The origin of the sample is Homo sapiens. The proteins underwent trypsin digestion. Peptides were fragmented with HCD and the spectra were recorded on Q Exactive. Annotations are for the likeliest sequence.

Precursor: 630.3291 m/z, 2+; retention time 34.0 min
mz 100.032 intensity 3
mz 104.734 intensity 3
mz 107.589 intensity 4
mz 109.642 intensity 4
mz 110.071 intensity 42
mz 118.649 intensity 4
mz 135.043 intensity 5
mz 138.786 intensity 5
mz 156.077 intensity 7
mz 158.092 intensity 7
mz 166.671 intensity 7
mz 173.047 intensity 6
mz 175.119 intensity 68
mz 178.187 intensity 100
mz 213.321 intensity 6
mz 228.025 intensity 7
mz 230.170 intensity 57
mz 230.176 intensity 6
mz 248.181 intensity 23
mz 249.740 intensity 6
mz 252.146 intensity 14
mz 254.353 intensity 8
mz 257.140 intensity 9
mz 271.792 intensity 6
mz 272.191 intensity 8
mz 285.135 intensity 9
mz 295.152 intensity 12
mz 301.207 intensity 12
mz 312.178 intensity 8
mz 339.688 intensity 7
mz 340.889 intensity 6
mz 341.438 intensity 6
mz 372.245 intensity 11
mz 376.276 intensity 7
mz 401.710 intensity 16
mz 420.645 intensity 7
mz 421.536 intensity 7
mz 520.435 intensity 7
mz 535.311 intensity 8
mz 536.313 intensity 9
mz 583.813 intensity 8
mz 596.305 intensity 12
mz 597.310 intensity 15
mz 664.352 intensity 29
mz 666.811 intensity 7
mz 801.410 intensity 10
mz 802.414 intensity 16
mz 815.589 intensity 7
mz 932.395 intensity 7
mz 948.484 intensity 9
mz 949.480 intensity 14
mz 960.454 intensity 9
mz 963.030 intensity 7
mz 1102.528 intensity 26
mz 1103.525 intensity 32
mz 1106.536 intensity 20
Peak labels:
m/z 175.119: y1+
m/z 312.178: y2+
m/z 596.305: y4+
m/z 301.207: b1+
m/z 372.245: b2+
m/z 535.311: b3+
m/z 664.352: b4+
m/z 801.410: b5+
m/z 948.484: b6+
m/z 158.092: y1-NH3+
m/z 295.152: y2-NH3+
m/z 110.071: imm H
m/z 230.170: cleaved tag
Call: (+229.16)-AAYEHFHR
Match confidence: very high, 99%
Modified residues: a TMT 6/10/11-plex tag on the N-terminus; Precursor mass error: +2.1 ppm; Bond coverage: 7 of 7; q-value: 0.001; Taxon: Homo sapiens; Precursor neutral mass: 1258.644 Da